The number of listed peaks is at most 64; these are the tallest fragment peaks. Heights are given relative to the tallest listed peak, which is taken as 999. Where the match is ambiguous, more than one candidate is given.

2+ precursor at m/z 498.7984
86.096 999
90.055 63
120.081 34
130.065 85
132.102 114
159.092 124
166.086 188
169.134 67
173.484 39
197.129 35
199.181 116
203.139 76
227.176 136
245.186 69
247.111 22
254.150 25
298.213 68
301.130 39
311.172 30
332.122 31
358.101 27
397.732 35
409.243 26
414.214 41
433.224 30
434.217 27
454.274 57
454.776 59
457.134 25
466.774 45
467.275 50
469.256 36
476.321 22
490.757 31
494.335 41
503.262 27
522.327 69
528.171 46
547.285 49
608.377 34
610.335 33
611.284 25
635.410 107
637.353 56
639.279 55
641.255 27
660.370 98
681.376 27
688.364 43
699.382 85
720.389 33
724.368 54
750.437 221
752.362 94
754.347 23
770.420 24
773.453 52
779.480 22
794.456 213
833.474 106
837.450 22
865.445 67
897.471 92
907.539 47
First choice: LLAPVGGWLA
Reliability: 99%
Mods: none
Molecular formula: C49H77N11O11
Error: +1.8 ppm
Matched intensity: 49%
Cleavages seen: 6 of 9
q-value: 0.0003
Protein's organism: Homo sapiens
Precursor neutral mass: 995.582 Da
Stretches of unproven order: P4-V5
Fragment matches: 86.096 [imm(L/I)] | 90.055 [y1] | 159.092 [imm(W)] | 169.134 [internal-PV-CO] | 197.129 [internal-PV] | 199.181 [a2] | 203.139 [y2] | 227.176 [b2] | 254.150 [internal-PVG] | 298.213 [b3] | 301.130 [internal-GGW] | 311.172 [internal-PVGG] | 414.214 [internal-GGWL] | 476.321 [b5-H2O] | 494.335 [b5] | 503.262 [y5] | 608.377 [b7] | 610.335 [internal-PVGGWL] | 699.382 [y7] | 770.420 [y8] | 794.456 [b8] | 907.539 [b9]

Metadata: Sample origin: Homo sapiens. The sample: run type: fraction series; strain: SK-N-MC expressing HLA-A*02:01; material: cells; health: Ewing sarcoma; treatment: interferon gamma; dose: 100 IU/mL; time: 24 h; extract: HLA class I peptides (bb7.2 immunoprecipitation); fraction: 4. Keep in mind that nobody digested this sample with a protease before measuring it. MS instrument: Orbitrap Fusion | fragmentation: HCD.